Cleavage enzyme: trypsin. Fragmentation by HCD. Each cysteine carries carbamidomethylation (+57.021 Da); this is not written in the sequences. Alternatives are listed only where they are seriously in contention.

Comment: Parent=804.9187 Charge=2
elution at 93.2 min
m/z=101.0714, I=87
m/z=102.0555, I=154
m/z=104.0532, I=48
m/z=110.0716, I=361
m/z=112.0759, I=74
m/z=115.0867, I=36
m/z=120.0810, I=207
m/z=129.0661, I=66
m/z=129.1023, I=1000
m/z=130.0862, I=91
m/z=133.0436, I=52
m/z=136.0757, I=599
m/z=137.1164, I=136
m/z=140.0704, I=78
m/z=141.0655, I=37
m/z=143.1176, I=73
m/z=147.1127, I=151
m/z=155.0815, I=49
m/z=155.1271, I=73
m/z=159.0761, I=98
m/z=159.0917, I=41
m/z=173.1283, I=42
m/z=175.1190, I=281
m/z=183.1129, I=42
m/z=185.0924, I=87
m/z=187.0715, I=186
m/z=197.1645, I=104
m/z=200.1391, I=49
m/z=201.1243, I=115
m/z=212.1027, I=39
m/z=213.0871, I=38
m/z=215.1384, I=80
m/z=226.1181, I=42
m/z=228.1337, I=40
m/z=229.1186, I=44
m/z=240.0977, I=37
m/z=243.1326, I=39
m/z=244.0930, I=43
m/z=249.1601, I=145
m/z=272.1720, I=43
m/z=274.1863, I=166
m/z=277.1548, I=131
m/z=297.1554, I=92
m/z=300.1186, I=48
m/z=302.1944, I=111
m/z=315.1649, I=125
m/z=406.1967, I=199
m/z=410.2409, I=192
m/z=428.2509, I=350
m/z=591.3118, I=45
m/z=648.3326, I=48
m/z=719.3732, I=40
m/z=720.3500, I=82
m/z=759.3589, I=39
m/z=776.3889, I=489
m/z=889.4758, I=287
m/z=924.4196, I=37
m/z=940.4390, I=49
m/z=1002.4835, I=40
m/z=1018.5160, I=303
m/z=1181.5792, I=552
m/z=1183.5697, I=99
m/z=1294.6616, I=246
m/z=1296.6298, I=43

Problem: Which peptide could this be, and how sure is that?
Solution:
* DAKLYEIGAGTSEVR: almost certain

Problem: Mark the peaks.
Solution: 175.1190 [y(1)], 274.1863 [y(2)], 648.3326 [y(6)], 719.3732 [y(7)], 776.3889 [y(8)], 889.4758 [y(9)], 1181.5792 [y(11)], 1294.6616 [y(12)], 187.0715 [b(2)], 315.1649 [b(3)], 428.2509 [b(4)], 591.3118 [b(5)], 720.3500 [b(6)], 1018.5160 [b(10)], 759.3589 [y(8)-NH3], 297.1554 [b(3)-H2O], 410.2409 [b(4)-H2O], 159.0761 [a(2)], 101.0714 [GA-CO internal], 129.0661 [GA internal], 200.1391 [AK internal], 201.1243 [EV-CO internal], 215.1384 [EI-CO internal], 229.1186 [EV internal], 243.1326 [EI internal], 249.1601 [LY-CO internal], 277.1548 [LY internal], 406.1967 [LYE internal], 102.0555 [Imm-E], 136.0757 [Imm-Y]

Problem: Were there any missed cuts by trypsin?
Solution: 1, after K3.